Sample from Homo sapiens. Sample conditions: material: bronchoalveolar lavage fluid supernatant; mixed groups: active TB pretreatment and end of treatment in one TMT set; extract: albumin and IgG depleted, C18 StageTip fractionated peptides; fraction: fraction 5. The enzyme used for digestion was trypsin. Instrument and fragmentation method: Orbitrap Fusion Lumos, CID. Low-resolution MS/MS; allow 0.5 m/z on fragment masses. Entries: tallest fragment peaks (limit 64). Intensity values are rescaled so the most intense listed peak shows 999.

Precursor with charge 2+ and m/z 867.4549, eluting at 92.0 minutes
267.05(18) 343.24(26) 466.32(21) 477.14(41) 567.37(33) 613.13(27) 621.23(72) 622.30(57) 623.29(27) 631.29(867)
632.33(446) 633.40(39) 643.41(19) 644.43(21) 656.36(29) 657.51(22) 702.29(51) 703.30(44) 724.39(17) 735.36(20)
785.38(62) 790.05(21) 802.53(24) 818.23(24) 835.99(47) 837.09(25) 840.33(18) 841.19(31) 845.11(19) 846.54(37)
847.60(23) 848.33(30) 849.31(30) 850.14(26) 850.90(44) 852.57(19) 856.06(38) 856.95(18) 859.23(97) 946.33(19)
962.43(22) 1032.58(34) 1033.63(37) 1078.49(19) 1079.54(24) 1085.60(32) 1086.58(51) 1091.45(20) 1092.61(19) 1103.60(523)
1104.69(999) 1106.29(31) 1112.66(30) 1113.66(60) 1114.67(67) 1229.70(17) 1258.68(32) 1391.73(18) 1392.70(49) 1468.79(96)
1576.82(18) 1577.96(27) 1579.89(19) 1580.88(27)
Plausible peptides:
  [TMT6plex]-LTLVC[Carbamidomethyl]ESAPGPITM[Oxidation] - 65%
Explained peaks:
267.05(18) [y2] 343.24(26) [b1] 466.32(21) [none] 477.14(41) [y4] 567.37(33) [none] 613.13(27) [none] 621.23(72) [none] 622.30(57) [none] 623.29(27) [none] 631.29(867) [y6]
632.33(446) [y6 M+1] 633.40(39) [none] 643.41(19) [none] 644.43(21) [none] 656.36(29) [b4] 657.51(22) [none] 702.29(51) [y7] 703.30(44) [none] 724.39(17) [none] 735.36(20) [none]
785.38(62) [none] 790.05(21) [none] 802.53(24) [none] 818.23(24) [none] 835.99(47) [none] 837.09(25) [none] 840.33(18) [none] 841.19(31) [none] 845.11(19) [none] 846.54(37) [none]
847.60(23) [none] 848.33(30) [none] 849.31(30) [none] 850.14(26) [none] 850.90(44) [none] 852.57(19) [none] 856.06(38) [none] 856.95(18) [none] 859.23(97) [precursor-NH3++] 946.33(19) [none]
962.43(22) [none] 1032.58(34) [b7] 1033.63(37) [none] 1078.49(19) [none] 1079.54(24) [none] 1085.60(32) [b8-H2O] 1086.58(51) [b8-NH3] 1091.45(20) [none] 1092.61(19) [none] 1103.60(523) [b8]
1104.69(999) [none] 1106.29(31) [none] 1112.66(30) [none] 1113.66(60) [none] 1114.67(67) [none] 1229.70(17) [none] 1258.68(32) [none] 1391.73(18) [none] 1392.70(49) [none] 1468.79(96) [none]
1576.82(18) [none] 1577.96(27) [none] 1579.89(19) [none] 1580.88(27) [none]